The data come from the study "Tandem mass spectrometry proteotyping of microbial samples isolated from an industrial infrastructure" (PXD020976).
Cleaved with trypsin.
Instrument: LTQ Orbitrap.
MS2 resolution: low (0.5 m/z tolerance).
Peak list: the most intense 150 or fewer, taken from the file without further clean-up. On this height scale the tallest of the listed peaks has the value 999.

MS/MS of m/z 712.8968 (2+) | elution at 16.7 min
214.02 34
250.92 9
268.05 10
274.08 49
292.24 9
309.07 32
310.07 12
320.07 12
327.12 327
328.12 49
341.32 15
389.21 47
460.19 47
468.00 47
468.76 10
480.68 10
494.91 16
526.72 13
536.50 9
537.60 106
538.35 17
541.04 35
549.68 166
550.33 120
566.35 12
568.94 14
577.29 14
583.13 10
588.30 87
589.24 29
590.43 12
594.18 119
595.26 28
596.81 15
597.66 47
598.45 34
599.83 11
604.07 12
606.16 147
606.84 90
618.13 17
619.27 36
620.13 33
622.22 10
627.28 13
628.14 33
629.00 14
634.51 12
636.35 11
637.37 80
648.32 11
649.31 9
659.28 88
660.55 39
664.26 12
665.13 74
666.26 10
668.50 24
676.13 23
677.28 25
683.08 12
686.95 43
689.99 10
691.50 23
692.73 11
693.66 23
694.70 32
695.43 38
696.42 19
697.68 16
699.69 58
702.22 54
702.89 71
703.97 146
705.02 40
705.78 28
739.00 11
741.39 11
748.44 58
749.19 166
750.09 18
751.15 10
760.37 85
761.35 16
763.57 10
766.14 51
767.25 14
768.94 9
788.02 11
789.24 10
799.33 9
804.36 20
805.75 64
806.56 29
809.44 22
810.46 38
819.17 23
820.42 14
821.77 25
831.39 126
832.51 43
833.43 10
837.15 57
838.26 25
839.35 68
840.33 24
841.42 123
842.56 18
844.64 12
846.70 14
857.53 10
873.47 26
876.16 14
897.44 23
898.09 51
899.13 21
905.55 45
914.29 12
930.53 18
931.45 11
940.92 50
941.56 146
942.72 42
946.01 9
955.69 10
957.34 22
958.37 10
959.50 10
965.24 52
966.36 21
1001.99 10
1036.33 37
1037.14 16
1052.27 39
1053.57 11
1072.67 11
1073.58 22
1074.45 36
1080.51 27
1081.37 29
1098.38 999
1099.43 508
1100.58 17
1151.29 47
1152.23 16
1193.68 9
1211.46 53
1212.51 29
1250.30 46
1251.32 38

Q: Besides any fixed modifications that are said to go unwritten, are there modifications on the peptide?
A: No modifications to list.

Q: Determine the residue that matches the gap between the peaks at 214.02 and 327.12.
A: The observed gap, 113.10, agrees with the residue mass of leucine or isoleucine (L/I), 113.08.

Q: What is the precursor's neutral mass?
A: 1423.779 Da, from (m/z − 1.00728) × 2.

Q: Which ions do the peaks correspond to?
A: 274.08 [y2], 389.21 [y3], 460.19 [y4], 588.30 [y5], 659.28 [y6], 760.37 [y7], 831.39 [y8], 1098.38 [y11], 549.68 [y11^2+], 1211.46 [y12], 606.16 [y12^2+], 214.02 [b2], 327.12 [b3], 594.18 [b6], 1080.51 [y11-18], 309.07 [b3-18], 748.44 [b8-18], 749.19 [b8-17], 637.37 [a7], 703.97 [prec-18^2+], 589.24 [y5 isotope], 595.26 [b6 isotope], 750.09 [b8-17 isotope], 761.35 [y7 isotope], 832.51 [y8 isotope], 1099.43 [y11 isotope], 1212.51 [y12 isotope]

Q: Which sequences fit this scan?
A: NVIPAVATAQADVR
How sure: 99%

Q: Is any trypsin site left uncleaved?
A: Count: 0.